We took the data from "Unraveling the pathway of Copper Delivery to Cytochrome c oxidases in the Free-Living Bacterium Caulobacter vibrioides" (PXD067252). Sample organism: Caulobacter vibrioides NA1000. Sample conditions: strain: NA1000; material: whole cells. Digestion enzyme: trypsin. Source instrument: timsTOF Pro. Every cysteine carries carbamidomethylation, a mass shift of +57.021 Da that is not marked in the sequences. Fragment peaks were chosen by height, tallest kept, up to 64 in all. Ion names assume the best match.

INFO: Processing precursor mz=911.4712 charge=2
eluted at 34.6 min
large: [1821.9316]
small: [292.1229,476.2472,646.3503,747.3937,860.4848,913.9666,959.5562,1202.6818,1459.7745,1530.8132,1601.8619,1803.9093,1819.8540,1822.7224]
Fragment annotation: 476.25 = y4 | 646.35 = y6 | 747.39 = y7 | 860.48 = y8 | 959.56 = y9 | 1202.68 = y11 | 1459.77 = y13 | 1530.81 = y14 | 1601.86 = y15 | 1821.93 = p
Assignment: GYAAQEKDVLTAVTEAR [high, 90%]
PTMs: none
Monoisotopic mass: 1820.9268 Da
Mass error: +0.6 ppm
Matched intensity: 91%
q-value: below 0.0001
From protein: LemA protein (CCNA_03568, A0A0H3CDF3)
Position in protein: 68-84
Organism: Caulobacter vibrioides
Residues whose order the peaks leave open: G1-Y2, Q5-E6, K7-D8, A12-V13, T14-R17